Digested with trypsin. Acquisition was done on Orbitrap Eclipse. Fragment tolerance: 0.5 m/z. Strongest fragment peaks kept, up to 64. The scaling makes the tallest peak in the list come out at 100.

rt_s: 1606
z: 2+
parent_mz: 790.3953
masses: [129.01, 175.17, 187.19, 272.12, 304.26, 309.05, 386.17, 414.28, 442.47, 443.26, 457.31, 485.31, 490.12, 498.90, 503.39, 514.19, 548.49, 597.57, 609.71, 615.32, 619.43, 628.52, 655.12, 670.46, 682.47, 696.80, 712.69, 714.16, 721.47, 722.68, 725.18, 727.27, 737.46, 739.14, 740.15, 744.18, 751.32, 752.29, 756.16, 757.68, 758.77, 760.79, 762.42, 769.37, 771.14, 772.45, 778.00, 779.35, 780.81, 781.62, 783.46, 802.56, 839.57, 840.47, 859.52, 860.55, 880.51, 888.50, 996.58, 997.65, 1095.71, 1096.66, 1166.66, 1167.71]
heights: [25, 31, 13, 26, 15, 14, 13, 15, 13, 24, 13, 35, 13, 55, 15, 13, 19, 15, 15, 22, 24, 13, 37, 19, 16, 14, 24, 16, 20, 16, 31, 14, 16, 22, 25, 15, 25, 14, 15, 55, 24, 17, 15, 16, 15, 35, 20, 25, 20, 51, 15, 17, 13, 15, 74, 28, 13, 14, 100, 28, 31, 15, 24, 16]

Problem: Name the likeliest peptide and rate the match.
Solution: GVDAAAVHGGLAQEER [99%]

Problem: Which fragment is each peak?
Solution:
| m/z | ion |
|---|---|
| 175.17 | y1 |
| 304.26 | y2 |
| 802.56 | y7 |
| 859.52 | y8 |
| 996.58 | y9 |
| 498.90 | y9(2+) |
| 1095.71 | y10 |
| 548.49 | y10(2+) |
| 1166.66 | y11 |
| 619.43 | y12(2+) |
| 655.12 | y13(2+) |
| 712.69 | y14(2+) |
| 272.12 | b3 |
| 414.28 | b5 |
| 485.31 | b6 |
| 721.47 | b8 |
| 615.32 | y5-NH3 |
| 386.17 | a5 |
| 457.31 | a6 |
| 781.62 | p-H2O(2+) |
| 860.55 | y8 isotope |
| 997.65 | y9 isotope |
| 1096.66 | y10 isotope |
| 1167.71 | y11 isotope |

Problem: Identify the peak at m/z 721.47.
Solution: That's b8 at m/z 721.47, in other words the first 8 residues (GVDAAAVH), charge 1+.

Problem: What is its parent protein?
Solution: RNA helicase (TGME49_210360, A0A125YWJ2), residues 483 to 498.

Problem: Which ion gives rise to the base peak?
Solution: Peak m/z 996.58 -> y9: the last 9 residues (HGGLAQEER), charge 1+.